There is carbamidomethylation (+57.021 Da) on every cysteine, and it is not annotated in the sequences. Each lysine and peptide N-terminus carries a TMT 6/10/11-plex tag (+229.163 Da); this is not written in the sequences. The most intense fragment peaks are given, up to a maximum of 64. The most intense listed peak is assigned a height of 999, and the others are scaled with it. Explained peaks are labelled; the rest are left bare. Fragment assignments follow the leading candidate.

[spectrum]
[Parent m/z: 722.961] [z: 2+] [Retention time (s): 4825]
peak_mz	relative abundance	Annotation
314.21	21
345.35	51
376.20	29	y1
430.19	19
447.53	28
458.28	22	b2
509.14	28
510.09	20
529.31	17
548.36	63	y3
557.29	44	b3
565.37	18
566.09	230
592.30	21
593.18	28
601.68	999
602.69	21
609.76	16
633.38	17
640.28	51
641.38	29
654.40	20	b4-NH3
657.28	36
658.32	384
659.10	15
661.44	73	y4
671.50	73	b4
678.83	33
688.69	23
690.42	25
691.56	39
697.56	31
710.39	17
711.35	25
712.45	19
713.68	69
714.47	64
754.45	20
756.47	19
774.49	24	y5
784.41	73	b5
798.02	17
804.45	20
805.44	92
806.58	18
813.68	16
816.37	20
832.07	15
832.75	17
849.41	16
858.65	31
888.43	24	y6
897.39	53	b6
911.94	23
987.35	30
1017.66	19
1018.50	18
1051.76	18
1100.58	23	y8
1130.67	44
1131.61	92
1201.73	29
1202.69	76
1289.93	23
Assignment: DIVNLLTAK (almost certain, 99%)
PTMs: only the fixed ones; Molecular formula: C60[13C]8H119N13[15N]2O18; Monoisotopic mass: 1443.9067 Da; Matched intensity: 15%; Bond coverage: 7 of 8; Protein: ATP-binding cassette sub-family B member 6 (Abcb6, Q9DC29); Protein positions: 288-296; Taxon: Mus musculus; Neutral mass: 1443.907 Da; Order not fixed by the main ion series: T7-A8

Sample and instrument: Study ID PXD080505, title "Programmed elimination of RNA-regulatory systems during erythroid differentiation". Organisms in this study: Homo sapiens and Mus musculus. Experimental condition: material: sorted blood reticulocytes; method: TMT multiplexed, SPS-MS3 with FAIMS; fraction: BPRP fraction 09. For digestion, trypsin was used. Precursors were fragmented using CID. Low-resolution MS/MS; allow 0.5 m/z on fragment masses.